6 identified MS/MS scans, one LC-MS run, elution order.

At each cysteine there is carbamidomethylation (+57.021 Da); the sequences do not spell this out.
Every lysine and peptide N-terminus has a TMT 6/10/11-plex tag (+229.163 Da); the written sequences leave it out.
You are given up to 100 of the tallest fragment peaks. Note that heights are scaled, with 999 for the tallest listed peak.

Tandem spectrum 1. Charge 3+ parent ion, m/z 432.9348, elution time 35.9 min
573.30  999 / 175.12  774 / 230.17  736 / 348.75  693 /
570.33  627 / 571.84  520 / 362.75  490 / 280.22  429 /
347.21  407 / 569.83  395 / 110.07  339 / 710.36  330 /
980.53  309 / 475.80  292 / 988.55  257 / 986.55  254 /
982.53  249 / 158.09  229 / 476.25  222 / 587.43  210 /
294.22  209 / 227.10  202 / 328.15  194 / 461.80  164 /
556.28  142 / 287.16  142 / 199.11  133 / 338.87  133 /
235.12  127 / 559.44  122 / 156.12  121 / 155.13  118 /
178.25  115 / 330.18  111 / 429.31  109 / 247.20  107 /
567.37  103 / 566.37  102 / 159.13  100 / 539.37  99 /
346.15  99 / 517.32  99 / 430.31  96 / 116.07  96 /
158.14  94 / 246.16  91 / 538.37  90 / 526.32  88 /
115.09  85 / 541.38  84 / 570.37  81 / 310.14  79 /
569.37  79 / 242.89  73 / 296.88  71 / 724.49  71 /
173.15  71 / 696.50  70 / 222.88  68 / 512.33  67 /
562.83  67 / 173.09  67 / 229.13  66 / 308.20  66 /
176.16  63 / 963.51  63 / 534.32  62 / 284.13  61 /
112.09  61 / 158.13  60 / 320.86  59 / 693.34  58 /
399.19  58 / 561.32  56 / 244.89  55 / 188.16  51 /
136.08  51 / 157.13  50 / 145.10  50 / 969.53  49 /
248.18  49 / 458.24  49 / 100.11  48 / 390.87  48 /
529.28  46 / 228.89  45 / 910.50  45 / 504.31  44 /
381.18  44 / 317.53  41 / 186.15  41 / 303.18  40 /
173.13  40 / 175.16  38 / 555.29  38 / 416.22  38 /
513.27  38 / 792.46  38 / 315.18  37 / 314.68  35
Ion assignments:
  110.07 immonium H
  112.09 immonium R-NH3
  158.09 y1-NH3
  175.12 y1
  229.13 y2-NH3
  230.17 cleaved tag
  246.16 y2
  287.16 y5++
  294.22 b1++
  310.14 PET-H2O internal
  328.15 PET internal
  330.18 y3-NH3
  347.21 y3
  362.75 b2++
  399.19 PETA internal
  458.24 y4-H2O
  475.80 b4++
  476.25 y4
  517.32 b5-H2O++
  526.32 b5++
  555.29 y5-H2O
  556.28 y5-NH3
  559.44 a1
  573.30 y5
  587.43 b1
  693.34 y6-NH3
  696.50 a2
  710.36 y6
  724.49 b2
Candidate sequences:
- KHPETAR [99%]

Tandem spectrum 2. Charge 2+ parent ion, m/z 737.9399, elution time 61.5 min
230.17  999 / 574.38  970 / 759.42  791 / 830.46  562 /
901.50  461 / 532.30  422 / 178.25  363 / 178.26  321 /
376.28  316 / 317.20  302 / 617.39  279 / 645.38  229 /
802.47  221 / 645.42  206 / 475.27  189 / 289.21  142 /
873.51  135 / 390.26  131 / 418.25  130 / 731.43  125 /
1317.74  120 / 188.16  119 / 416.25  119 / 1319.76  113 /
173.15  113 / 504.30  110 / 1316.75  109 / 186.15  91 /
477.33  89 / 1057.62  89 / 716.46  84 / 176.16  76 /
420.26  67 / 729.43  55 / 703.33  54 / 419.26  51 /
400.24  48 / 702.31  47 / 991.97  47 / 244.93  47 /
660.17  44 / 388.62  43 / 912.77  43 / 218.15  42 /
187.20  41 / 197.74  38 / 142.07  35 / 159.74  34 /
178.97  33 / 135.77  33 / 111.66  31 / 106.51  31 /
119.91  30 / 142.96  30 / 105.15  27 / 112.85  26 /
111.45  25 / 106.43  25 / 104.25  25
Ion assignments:
  230.17 cleaved tag
  289.21 a1
  317.20 b1
  376.28 y1
  390.26 a2
  400.24 b2-H2O
  418.25 b2
  475.27 b3
  477.33 y2
  504.30 a4
  532.30 b4
  574.38 y3
  617.39 a5
  645.38 b5
  645.42 y4
  716.46 y5
  731.43 a6
  759.42 b6
  802.47 a7
  830.46 b7
  873.51 a8
  901.50 b8
  1057.62 y9
Candidate sequences:
- STGGLNAAPTK [99%]

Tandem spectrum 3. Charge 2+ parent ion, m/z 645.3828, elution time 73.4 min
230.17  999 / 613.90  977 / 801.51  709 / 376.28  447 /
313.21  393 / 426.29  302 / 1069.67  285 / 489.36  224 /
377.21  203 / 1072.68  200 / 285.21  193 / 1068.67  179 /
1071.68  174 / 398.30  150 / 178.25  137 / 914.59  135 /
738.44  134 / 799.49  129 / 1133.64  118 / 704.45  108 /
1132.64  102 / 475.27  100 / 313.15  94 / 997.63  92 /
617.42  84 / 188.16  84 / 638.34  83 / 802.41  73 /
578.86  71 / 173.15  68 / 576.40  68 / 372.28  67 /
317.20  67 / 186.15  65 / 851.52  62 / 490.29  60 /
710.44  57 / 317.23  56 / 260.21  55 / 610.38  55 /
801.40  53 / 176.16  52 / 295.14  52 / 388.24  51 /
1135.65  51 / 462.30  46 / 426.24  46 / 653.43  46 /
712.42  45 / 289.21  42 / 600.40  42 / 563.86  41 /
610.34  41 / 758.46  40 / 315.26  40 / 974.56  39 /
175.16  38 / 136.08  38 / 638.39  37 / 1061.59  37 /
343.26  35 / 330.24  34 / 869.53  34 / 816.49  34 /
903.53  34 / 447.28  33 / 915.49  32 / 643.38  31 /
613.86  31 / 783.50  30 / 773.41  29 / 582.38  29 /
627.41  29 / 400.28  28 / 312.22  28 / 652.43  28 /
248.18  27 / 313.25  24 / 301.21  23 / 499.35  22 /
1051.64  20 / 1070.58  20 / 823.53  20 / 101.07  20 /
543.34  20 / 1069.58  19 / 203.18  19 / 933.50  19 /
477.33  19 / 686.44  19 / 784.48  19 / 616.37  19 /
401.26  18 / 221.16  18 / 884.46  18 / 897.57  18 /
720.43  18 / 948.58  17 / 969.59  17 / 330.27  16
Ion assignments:
  136.08 immonium Y
  230.17 cleaved tag
  289.21 a1
  317.20 b1
  376.28 y1
  388.24 b2
  447.28 a3
  475.27 b3
  489.36 y2
  610.34 a4
  638.34 b4
  652.43 y3
  773.41 a5
  801.40 b5
Candidate sequences:
- SASYYLK [90%]

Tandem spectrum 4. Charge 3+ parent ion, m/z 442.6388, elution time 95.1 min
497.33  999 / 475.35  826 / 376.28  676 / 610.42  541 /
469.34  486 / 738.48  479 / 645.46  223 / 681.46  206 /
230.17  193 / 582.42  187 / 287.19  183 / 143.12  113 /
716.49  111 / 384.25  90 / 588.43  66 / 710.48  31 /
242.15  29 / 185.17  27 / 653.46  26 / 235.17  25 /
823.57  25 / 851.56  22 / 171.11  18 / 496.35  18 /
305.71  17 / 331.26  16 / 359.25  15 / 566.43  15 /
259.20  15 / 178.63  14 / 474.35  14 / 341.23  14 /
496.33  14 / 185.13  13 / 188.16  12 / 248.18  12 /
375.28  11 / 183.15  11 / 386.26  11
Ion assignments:
  143.12 GI-CO internal
  171.11 GI internal
  185.13 IA internal
  230.17 cleaved tag
  242.15 IAG internal
  259.20 a1
  287.19 b1
  359.25 y1-NH3
  376.28 y1
  384.25 b2
  469.34 a3
  475.35 y2
  497.33 b3
  582.42 a4
  588.43 y3
  610.42 b4
  645.46 y4
  653.46 a5
  681.46 b5
  710.48 a6
  716.49 y5
  738.48 b6
  823.57 a7
  851.56 b7
Candidate sequences:
- GPIIAGIVK [99%]

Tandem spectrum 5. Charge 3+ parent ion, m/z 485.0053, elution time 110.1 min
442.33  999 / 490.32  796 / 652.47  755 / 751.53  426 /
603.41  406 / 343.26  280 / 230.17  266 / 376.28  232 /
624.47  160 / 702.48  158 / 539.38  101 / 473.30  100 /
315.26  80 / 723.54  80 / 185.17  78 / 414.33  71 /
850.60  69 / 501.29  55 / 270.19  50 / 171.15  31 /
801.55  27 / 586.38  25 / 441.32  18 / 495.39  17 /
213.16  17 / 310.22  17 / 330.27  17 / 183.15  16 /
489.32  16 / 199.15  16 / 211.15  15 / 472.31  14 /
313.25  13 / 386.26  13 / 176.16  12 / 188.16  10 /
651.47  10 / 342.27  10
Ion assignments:
  171.15 VV-CO internal
  183.15 PI-CO internal
  185.17 IV-CO internal
  199.15 VV internal
  211.15 PI internal
  213.16 IV internal
  230.17 cleaved tag
  310.22 VPI internal
  315.26 a1
  343.26 b1
  376.28 y1
  414.33 a2
  442.33 b2
  472.31 y2-H2O
  473.30 y2-NH3
  490.32 y2
  539.38 b3
  586.38 y3-NH3
  603.41 y3
  624.47 a4
  652.47 b4
  702.48 y4
  723.54 a5
  751.53 b5
  801.55 y5
  850.60 b6
Candidate sequences:
- LVPIVVINK [99%]

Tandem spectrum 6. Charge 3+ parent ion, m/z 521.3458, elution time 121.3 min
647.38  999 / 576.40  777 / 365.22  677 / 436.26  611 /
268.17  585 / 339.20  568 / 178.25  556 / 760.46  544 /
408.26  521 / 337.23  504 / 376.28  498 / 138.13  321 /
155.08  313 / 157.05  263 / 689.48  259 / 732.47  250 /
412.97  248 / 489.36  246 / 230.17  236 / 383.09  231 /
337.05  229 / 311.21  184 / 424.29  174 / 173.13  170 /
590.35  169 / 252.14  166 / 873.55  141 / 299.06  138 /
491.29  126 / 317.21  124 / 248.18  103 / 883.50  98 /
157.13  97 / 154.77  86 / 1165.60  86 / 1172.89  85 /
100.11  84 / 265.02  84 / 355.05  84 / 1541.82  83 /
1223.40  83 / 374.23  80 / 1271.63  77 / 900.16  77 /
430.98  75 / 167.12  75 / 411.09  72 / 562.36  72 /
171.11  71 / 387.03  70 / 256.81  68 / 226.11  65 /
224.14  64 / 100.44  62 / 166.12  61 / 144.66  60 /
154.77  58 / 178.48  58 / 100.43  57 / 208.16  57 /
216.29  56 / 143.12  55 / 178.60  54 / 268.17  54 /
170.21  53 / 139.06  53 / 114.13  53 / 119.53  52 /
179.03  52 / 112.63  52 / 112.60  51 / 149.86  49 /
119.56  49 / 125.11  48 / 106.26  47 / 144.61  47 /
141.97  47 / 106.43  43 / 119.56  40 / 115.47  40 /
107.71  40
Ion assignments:
  230.17 cleaved tag
  376.28 y1
  489.36 y2
  491.29 b3
  562.36 a4
  576.40 y3
  590.35 b4
  647.38 b5
  689.48 y4
  732.47 a6
  760.46 b6
  873.55 b7
Candidate sequences:
- FGGVGIILSLK [99%]

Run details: This sample is of Desulfitobacterium hafniense DCB-2 origin. The sample: strain: DCB-2; material: cells; extract: OFF-Gel peptide fraction; fraction: 12. enzyme=trypsin. Mass spectrometer Orbitrap Fusion Lumos, fragmentation HCD.